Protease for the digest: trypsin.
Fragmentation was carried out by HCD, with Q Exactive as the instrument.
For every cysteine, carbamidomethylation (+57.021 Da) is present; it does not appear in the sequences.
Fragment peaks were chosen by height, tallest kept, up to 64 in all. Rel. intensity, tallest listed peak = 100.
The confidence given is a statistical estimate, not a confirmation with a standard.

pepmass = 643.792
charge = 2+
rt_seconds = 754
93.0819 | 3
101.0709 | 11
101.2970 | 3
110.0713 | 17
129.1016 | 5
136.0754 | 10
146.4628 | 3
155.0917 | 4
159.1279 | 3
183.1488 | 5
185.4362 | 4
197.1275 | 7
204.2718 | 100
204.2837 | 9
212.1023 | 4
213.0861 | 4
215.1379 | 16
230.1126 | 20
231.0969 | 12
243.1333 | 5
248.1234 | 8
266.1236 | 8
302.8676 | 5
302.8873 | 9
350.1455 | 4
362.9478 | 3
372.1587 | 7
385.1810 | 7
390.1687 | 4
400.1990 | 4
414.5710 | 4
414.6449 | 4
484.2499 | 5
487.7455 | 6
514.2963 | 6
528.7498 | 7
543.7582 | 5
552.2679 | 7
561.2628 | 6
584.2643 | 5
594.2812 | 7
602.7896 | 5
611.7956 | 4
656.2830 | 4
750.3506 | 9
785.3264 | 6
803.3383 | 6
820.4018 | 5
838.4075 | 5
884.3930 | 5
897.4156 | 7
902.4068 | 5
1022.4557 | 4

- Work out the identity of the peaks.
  {"230.1126": "y2-H2O", "110.0713": "imm H", "215.1379": "a2", "231.0969": "y2-NH3", "101.0709": "imm Q", "750.3506": "y6", "248.1234": "y2", "372.1587": "b3-H2O", "385.1810": "y3", "897.4156": "y7", "803.3383": "b6", "785.3264": "b6-H2O", "838.4075": "b7-CH4SO", "902.4068": "b7", "884.3930": "b7-H2O", "584.2643": "b9 2+", "243.1333": "b2", "484.2499": "y4", "390.1687": "b3", "656.2830": "b5-H2O", "611.7956": "precursor-CH4SO 2+"}

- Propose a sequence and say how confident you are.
  ELM[Oxidation]FHEVHQT (0.99)

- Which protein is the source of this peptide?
  Coenzyme Q-binding protein COQ10 homolog B, mitochondrial (Coq10a, E9Q3H6), residues 250 to 259.

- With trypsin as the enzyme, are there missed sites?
  No.

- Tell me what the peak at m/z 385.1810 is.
  Peak at m/z 385.1810, assigned y3: the last 3 residues (HQT), charge 1+.